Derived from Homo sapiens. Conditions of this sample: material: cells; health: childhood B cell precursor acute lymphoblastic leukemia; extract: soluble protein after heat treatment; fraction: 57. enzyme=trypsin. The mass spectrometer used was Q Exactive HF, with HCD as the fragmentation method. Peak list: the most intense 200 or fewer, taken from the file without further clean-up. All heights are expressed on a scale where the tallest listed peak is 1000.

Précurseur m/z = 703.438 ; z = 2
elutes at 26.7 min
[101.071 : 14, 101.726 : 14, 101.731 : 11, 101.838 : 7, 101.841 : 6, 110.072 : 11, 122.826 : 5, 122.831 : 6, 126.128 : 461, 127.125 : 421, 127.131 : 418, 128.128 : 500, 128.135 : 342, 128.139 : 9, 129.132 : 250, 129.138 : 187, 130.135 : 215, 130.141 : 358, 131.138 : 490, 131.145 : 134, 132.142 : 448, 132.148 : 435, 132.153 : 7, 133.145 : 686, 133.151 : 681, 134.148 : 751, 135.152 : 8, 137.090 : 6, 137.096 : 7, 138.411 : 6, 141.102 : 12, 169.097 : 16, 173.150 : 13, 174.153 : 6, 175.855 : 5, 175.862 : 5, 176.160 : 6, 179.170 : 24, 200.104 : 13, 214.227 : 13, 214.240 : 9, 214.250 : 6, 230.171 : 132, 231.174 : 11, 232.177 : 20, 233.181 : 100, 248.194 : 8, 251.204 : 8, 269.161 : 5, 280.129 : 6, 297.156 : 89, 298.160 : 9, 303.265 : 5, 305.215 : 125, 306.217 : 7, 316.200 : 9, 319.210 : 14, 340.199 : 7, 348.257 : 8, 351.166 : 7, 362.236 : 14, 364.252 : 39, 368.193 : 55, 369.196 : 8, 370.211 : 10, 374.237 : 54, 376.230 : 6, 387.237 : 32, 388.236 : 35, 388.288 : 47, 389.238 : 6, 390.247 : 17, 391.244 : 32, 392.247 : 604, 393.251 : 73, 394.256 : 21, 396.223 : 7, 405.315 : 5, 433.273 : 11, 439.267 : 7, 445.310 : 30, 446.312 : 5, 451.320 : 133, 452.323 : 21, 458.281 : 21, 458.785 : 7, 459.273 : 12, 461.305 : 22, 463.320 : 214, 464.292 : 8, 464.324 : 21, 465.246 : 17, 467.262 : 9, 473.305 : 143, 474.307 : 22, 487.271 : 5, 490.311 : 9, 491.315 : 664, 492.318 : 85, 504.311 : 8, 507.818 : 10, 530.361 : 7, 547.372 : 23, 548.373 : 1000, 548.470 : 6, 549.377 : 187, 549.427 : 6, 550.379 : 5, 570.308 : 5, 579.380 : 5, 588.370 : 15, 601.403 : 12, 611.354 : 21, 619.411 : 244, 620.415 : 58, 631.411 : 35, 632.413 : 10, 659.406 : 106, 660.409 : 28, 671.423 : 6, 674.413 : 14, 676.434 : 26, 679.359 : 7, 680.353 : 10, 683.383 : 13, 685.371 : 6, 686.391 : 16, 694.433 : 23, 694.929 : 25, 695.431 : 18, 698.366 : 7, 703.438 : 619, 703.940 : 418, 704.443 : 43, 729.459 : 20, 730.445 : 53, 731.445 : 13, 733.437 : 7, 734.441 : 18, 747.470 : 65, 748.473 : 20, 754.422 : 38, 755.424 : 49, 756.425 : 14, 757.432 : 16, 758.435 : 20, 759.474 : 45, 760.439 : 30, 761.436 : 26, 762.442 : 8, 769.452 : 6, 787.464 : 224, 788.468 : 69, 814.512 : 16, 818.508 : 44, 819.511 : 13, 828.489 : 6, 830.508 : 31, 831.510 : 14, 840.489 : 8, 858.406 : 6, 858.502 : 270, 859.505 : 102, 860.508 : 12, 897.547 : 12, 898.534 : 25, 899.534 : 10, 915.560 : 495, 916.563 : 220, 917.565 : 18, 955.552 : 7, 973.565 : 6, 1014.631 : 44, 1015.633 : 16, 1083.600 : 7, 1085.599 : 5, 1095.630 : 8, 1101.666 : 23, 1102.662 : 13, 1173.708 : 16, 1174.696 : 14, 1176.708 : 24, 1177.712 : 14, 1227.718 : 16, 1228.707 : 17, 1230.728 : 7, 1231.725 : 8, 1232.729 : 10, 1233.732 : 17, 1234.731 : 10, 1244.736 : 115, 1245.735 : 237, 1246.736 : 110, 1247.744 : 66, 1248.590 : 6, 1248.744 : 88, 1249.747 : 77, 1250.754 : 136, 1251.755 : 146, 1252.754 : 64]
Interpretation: (tmtpro)-SVPAQAPK(tmtpro) (firm)
Modified residues: a TMTpro tag on the N-terminus and a TMTpro tag on K8 | Elemental formula: C51[13C]14H110N12[15N]4O17 | Theoretical neutral mass: 1404.8586 Da | Explained intensity: 85% | Source protein: Large ribosomal subunit protein eL29 (RPL29, P47914) | Position in protein: 142-149 | Termini: one end was not made by the enzyme
Peak assignments: 101.071 is imm. Q, 126.128 is reporter ion, 127.125 is reporter ion, 127.131 is reporter ion, 128.128 is reporter ion, 128.135 is reporter ion, 128.139 is reporter ion, 129.132 is reporter ion, 129.138 is reporter ion, 130.135 is reporter ion, 130.141 is reporter ion, 131.138 is reporter ion, 131.145 is reporter ion, 132.142 is reporter ion, 132.148 is reporter ion, 132.153 is reporter ion, 133.145 is reporter ion, 133.151 is reporter ion, 134.148 is reporter ion, 135.152 is reporter ion, 141.102 is internal-PA-CO, 169.097 is internal-PA, 200.104 is internal-AQ, 297.156 is internal-PAQ, 298.160 is internal-PAQ iso1, 305.215 is cleaved tag, 306.217 is cleaved tag iso1, 364.252 is a1, 368.193 is internal-PAQA, 369.196 is internal-PAQA iso1, 374.237 is y4++, 392.247 is b1, 393.251 is b1 iso1, 394.256 is b1 iso2, 396.223 is internal-VPAQ, 451.320 is y1, 452.323 is y1 iso1, 458.281 is y6++, 458.785 is y6++ iso1, 463.320 is a2, 464.324 is a2 iso1, 465.246 is internal-PAQAP, 473.305 is b2-H2O, 474.307 is b2-H2O iso1, 491.315 is b2, 492.318 is b2 iso1, 507.818 is y7++, 530.361 is y2-H2O, 548.373 is y2, 549.377 is y2 iso1, 550.379 is y2 iso2, 588.370 is b3, 601.403 is y3-H2O, 619.411 is y3, 620.415 is y3 iso1, 631.411 is a4, 632.413 is a4 iso1, 659.406 is b4, 660.409 is b4 iso1, 694.433 is parent-H2O++, 694.929 is parent-NH3++, 695.431 is parent-NH3++ iso1, 703.438 is parent++, 703.940 is parent++ iso1, 704.443 is parent++ iso2, 729.459 is y4-H2O, 730.445 is y4-NH3, 731.445 is y4-NH3 iso1, 747.470 is y4, 748.473 is y4 iso1, 759.474 is a5, 769.452 is b5-H2O, 787.464 is b5, 788.468 is b5 iso1, 818.508 is y5, 819.511 is y5 iso1, 830.508 is a6, 831.510 is a6 iso1, 840.489 is b6-H2O, 858.502 is b6, 859.505 is b6 iso1, 860.508 is b6 iso2, 898.534 is y6-NH3, 899.534 is y6-NH3 iso1, 915.560 is y6, 916.563 is y6 iso1, 917.565 is y6 iso2, 955.552 is b7, 1014.631 is y7, 1015.633 is y7 iso1